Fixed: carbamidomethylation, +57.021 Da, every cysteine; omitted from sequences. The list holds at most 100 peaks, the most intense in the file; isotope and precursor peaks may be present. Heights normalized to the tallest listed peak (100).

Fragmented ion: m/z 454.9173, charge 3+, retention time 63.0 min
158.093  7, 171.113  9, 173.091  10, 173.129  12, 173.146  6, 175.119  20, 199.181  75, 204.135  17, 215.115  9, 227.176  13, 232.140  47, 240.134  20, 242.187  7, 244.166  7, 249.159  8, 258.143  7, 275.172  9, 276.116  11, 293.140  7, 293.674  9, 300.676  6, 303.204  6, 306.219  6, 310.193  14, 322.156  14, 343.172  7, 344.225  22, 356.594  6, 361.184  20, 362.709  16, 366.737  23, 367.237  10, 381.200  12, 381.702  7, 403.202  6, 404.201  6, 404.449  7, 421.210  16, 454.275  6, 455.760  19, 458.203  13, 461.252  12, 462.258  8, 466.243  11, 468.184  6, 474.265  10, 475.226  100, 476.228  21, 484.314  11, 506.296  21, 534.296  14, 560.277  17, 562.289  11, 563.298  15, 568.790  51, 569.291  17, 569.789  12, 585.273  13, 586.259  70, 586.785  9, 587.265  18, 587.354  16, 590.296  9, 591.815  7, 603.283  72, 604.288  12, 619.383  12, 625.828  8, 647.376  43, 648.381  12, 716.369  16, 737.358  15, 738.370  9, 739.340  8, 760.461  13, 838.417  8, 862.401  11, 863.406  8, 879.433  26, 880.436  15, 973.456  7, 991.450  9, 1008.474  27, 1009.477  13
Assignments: y1-NH3 (158.093) | y1 (175.119) | a2 (199.181) | y2-NH3 (215.115) | b2 (227.176) | y2 (232.140) | int KE-H2O (240.134) | int IK (242.187) | int KE (258.143) | y5-H2O²⁺ (293.140) | y3-H2O (343.172) | y3 (361.184) | int KEY (421.210) | y4-NH3 (458.203) | y4 (475.226) | y4 isotope (476.228) | b4 (484.314) | int IKEY (534.296) | y9-NH3²⁺ (560.277) | y9²⁺ (568.790) | y9²⁺ isotope (569.291) | y9²⁺ 2nd isotope (569.789) | y5-H2O (585.273) | y5-NH3 (586.259) | y5-NH3 isotope (587.265) | y5 (603.283) | y5 isotope (604.288) | a5 (619.383) | b5 (647.376) | b5 isotope (648.381) | y6 (716.369) | b6 (760.461) | y7-NH3 (862.401) | y7-NH3 isotope (863.406) | y7 (879.433) | y7 isotope (880.436) | y8-NH3 (991.450) | y8 (1008.474) | y8 isotope (1009.477)
Peptide: LIKEYIQNEGR
How sure: confident
Close rivals: none close
PTMs: none
Formula: C60H99N17O19
Mass error: -0.2 ppm
Intensity explained: 65%
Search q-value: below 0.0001
Protein match: Uncharacterized protein (aq_374, O66697)
Observed mass: 1361.730 Da
Residues the ladder does not order: none

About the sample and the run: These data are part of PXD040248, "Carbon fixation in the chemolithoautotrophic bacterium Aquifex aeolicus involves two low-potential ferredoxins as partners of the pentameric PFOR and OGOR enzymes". Source organism: Aquifex aeolicus. Conditions of this sample: strain: VF5; material: cells; medium: SME mineral medium with H2/CO2 and thiosulfate; time: late exponential phase; extract: soluble fraction. Protease: trypsin. Spectra from Q Exactive, fragmentation method HCD.